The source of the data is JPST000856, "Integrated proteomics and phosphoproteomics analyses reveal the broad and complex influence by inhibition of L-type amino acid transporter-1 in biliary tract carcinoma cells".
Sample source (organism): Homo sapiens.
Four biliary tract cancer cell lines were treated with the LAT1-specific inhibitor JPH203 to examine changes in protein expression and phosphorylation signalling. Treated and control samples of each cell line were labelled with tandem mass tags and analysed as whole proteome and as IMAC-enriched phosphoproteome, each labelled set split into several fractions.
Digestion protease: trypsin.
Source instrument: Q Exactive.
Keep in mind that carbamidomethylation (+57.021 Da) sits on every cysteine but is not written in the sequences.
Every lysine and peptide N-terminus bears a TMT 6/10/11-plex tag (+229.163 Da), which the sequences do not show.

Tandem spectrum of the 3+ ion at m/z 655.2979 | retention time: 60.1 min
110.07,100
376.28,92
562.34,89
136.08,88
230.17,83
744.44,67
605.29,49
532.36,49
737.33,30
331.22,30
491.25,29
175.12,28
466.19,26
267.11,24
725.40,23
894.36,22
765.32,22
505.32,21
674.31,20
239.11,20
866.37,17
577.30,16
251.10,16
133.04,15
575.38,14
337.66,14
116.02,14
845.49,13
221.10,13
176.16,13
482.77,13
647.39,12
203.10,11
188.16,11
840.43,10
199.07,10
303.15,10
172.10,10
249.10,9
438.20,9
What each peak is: 376.28: y1 +K; 505.32: y2 +E; 562.34: y3 +G; 725.40: y4 +Y; 840.43: y5 +D; 737.33: y10(2+); 331.22: b1 +T; 491.25: b2 +C; 605.29: b3 +N; 765.32: b4 +C; 894.36: b5 +E; 577.30: a3; 866.37: a5; 133.04: immonium C(cam); 136.08: immonium Y; 230.17: cleaved tag
Rank 1: TCNCETEDYGEK, probability 0.99
Mods: only the fixed ones
Formula: C74[13C]8H128N18[15N]2O31S2
Precursor mass error: +0.7 ppm
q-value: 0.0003
Protein match: Heterogeneous nuclear ribonucleoprotein U (HNRNPU, Q00839)
Taxon: Homo sapiens
Neutral mass: 1962.872 Da